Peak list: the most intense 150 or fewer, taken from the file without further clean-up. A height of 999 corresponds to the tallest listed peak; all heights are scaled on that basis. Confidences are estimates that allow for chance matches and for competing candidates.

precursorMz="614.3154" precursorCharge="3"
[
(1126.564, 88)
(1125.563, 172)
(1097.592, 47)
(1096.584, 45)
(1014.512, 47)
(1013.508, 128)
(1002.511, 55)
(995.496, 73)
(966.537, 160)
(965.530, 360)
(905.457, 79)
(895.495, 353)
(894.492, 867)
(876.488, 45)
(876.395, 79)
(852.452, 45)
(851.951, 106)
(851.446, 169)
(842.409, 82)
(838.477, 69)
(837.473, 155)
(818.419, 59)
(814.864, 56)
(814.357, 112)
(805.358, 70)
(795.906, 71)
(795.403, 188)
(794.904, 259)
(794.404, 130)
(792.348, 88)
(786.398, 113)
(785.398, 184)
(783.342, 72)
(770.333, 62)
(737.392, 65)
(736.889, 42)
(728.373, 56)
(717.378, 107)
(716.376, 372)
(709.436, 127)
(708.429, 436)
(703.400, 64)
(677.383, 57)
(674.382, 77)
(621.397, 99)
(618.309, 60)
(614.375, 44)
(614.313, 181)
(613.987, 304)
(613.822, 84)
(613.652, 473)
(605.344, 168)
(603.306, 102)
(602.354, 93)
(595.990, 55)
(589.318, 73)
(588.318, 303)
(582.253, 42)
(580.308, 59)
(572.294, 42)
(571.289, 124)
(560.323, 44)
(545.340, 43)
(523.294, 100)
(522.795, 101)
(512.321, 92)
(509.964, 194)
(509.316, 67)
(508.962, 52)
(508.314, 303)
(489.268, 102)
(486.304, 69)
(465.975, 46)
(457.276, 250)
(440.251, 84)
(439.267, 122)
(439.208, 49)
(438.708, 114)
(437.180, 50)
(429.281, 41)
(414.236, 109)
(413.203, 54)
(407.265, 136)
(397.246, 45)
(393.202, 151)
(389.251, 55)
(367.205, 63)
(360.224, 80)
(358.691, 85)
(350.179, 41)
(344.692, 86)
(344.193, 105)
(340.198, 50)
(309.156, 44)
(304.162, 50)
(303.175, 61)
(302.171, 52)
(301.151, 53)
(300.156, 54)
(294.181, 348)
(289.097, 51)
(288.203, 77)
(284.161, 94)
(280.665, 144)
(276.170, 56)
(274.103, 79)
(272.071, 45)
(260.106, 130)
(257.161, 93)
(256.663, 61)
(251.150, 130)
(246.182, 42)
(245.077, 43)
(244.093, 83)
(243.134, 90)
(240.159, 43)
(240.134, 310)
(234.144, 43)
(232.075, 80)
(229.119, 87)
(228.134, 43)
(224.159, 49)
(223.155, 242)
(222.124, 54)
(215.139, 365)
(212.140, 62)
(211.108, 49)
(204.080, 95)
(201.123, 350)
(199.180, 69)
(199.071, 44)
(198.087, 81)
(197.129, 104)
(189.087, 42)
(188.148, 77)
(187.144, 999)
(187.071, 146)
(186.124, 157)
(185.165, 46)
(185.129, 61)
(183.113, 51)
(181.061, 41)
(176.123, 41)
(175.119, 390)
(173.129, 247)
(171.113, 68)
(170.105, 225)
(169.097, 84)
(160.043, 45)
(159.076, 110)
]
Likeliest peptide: AK[Carbamidomethyl]SLMQC[Carbamidomethyl]AGESITLFK, 55% / [Carbamidomethyl]-AKSLMQC[Carbamidomethyl]AGESITLFK, 20%
The fragments leave the site open.
Precursor neutral mass: 1839.924 Da
Peak identities under the best match:
* 240.134 = b2-NH3
* 257.161 = b2
* 274.103 = GES internal
* 276.170 = y2-H2O
* 284.161 = SIT-H2O internal
* 289.097 = C[Carbamidomethyl]AG internal
* 294.181 = y2
* 302.171 = SIT internal
* 344.193 = b3
* 350.179 = b6-NH3^2+
* 358.691 = b6^2+
* 407.265 = y3
* 429.281 = a4
* 438.708 = b7^2+
* 439.208 = b7^2+ iso1
* 439.267 = b4-H2O
* 440.251 = b4-NH3
* 457.276 = b4
* 508.314 = y4
* 509.316 = y4 iso1
* 560.323 = a5
* 571.289 = b5-NH3
* 572.294 = b5-NH3 iso1
* 588.318 = b5
* 589.318 = b5 iso1
* 614.313 = prec^3+
* 618.309 = y11-H2O^2+
* 621.397 = y5
* 708.429 = y6
* 709.436 = y6 iso1
* 716.376 = b6
* 717.378 = b6 iso1
* 837.473 = y7
* 838.477 = y7 iso1
* 876.488 = y8-H2O
* 894.492 = y8
* 895.495 = y8 iso1
* 965.530 = y9
* 966.537 = y9 iso1
* 1125.563 = y10
* 1126.564 = y10 iso1

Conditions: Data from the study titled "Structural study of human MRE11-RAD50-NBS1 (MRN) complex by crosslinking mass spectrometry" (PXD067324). Taxon: Homo sapiens. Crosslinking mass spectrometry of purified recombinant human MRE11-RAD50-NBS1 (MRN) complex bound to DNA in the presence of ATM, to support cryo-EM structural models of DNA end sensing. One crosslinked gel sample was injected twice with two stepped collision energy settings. Experimental condition: material: purified recombinant MRN complex with ATM and DNA; strain: Expi293F (expression host); treatment: BS3 crosslinking with 80 bp dsDNA, ATP and ATM; extract: in-gel trypsin digest. The protease here was trypsin. Acquired on Orbitrap Exploris 480. Note that fragments of known charge are reported as if singly charged.